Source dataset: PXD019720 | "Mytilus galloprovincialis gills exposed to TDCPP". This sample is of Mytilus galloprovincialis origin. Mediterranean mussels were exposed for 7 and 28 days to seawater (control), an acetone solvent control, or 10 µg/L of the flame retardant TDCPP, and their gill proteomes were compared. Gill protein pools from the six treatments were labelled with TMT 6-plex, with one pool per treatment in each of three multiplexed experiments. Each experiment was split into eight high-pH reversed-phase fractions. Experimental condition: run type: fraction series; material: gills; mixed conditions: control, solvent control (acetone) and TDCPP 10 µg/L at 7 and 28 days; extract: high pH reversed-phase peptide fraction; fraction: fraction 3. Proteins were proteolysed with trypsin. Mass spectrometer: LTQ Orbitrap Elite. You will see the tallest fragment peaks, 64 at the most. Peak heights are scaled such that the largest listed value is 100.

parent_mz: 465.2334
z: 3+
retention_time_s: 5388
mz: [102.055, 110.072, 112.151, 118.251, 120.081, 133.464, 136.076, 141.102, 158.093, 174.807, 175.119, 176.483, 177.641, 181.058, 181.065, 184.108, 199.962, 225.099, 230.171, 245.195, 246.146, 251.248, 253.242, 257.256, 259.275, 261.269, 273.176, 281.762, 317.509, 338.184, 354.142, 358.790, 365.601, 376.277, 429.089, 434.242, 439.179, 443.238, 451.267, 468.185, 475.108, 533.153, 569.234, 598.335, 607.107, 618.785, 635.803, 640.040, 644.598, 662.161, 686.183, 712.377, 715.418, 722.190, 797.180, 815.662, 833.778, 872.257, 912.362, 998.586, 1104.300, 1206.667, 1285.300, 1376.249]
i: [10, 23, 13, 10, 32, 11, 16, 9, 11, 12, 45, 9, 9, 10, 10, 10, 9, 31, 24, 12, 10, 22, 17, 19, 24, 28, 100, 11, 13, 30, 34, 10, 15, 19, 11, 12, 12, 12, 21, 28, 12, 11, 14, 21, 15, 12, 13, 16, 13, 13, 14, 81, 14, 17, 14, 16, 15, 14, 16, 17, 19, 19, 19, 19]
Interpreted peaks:
mz,ion
712.377,y5
175.119,y1
354.142,b3
120.081,imm F
225.099,b2
338.184,y2
468.185,b4
110.072,imm H
598.335,y4
451.267,y3
136.076,imm Y
569.234,b5
434.242,y3-NH3
158.093,y1-NH3
102.055,imm E
Putative peptide: SHENTLNFLYR, probability 99%
Modifications: none
Monoisotopic mass: 1392.6786 Da
Precursor error: -0.2 ppm
Matched intensity: 34%
Bonds covered: 9 of 10
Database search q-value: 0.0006
Measured neutral mass: 1392.678 Da